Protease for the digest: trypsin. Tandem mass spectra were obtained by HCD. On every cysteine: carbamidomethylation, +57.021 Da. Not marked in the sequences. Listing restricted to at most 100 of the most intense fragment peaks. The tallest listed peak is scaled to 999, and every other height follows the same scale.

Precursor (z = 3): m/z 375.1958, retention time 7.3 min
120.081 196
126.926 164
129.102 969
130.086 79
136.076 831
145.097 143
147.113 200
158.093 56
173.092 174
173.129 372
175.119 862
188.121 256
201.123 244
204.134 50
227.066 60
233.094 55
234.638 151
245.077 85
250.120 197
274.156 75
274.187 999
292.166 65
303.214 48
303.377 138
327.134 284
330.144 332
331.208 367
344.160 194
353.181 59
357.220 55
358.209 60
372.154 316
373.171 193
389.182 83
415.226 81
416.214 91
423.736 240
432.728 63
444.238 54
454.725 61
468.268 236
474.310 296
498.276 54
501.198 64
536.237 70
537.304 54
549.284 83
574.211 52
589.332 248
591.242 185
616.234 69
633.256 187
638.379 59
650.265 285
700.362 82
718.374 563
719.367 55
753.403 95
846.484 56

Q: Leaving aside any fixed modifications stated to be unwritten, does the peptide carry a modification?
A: No modification to report.

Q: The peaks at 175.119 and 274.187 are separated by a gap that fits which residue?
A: The spacing of 99.068 matches valine (V), whose residue mass is 99.068.

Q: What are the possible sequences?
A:
  NYKEDVTVR (confidence 99%)

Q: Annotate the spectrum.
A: y1 = 175.119 | y2 = 274.187 | y3 2+ = 188.121 | y4 = 474.310 | y5 = 589.332 | y6 = 718.374 | y7 2+ = 423.736 | y1-NH3 = 158.093 | y3-H2O = 357.220 | y3-NH3 = 358.209 | y6-H2O = 700.362 | y7-NH3 2+ = 415.226 | b3-NH3 = 389.182 | b5-NH3 = 633.256 | a2 = 250.120 | VT-CO internal = 173.129 | VT internal = 201.123 | ED-H2O internal = 227.066 | ED internal = 245.077 | YK internal = 292.166 | KED internal = 373.171 | YKED internal = 536.237 | Y immonium = 136.076